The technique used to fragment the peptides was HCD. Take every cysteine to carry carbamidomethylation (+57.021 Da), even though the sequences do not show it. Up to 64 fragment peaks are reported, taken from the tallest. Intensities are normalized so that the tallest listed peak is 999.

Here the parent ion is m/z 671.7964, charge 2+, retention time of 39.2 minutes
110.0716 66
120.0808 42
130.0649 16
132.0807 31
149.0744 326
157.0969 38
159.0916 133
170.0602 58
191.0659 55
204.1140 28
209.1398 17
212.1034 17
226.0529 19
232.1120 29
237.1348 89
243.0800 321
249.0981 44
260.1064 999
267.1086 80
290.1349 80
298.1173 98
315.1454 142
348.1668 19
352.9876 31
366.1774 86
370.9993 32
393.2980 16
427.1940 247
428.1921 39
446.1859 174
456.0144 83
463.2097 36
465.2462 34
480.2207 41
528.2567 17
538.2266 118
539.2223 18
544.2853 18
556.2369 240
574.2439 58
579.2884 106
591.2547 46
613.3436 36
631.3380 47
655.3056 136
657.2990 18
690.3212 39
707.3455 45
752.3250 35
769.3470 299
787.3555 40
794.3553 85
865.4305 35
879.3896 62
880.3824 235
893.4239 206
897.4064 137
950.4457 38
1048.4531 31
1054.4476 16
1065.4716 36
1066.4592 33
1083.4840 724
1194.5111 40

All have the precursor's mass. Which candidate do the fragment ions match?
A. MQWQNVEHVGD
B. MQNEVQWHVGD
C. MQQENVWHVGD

A = MQWQNVEHVGD. A count of matched b and y ions gives 12 for A, 5 for B and 5 for C.

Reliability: 0.99
Assigned peaks: 110.0716 immonium H; 157.0969 internal VG; 159.0916 immonium W; 191.0659 y_2; 209.1398 internal HV-CO; 232.1120 a_2; 237.1348 internal HV; 243.0800 b_2-NH3; 249.0981 internal EH-H2O; 260.1064 b_2; 267.1086 internal EH; 290.1349 y_3; 315.1454 internal QW; 348.1668 internal VEH-H2O; 366.1774 internal VEH; 427.1940 y_4; 446.1859 b_3; 465.2462 internal VEHV; 480.2207 internal NVEH; 528.2567 internal WQNV; 538.2266 y_5-H2O; 556.2369 y_5; 574.2439 b_4; 655.3056 y_6; 752.3250 y_7-NH3; 769.3470 y_7; 787.3555 b_6; 879.3896 y_8-H2O; 880.3824 y_8-NH3; 897.4064 y_8; 1065.4716 y_9-H2O; 1066.4592 y_9-NH3; 1083.4840 y_9; 1194.5111 y_10-NH3